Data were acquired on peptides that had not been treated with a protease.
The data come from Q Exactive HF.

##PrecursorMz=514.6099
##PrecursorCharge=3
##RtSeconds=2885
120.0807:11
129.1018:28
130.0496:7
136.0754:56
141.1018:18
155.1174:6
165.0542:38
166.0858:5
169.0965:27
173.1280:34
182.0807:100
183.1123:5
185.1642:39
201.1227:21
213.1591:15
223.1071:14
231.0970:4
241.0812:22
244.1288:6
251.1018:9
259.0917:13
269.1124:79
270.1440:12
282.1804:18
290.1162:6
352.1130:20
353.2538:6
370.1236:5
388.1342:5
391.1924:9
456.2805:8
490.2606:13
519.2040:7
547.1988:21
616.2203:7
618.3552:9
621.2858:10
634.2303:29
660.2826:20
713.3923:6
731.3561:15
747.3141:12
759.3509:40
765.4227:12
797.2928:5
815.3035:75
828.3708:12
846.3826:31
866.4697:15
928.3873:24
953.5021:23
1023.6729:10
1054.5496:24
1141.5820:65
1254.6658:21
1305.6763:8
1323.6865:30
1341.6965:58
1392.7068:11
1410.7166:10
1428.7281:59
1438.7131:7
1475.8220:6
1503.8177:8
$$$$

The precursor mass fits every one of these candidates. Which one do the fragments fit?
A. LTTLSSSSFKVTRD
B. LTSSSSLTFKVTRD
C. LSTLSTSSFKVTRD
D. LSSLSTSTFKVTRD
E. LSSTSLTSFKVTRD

D. Matches (b and y ions) = 5 for A, 6 for B, 7 for C, 12 for D and 9 for E.

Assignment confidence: 0.99
Identified fragments: 120.0807 -> Imm-F | 173.1280 -> a2 | 183.1123 -> b2-H2O | 201.1227 -> b2 | 270.1440 -> b3-H2O | 391.1924 -> y3 | 490.2606 -> y4 | 618.3552 -> y5 | 765.4227 -> y6 | 866.4697 -> y7 | 953.5021 -> y8 | 1054.5496 -> y9 | 1141.5820 -> y10 | 1254.6658 -> y11 | 1323.6865 -> y12-H2O | 1341.6965 -> y12 | 1410.7166 -> y13-H2O | 1428.7281 -> y13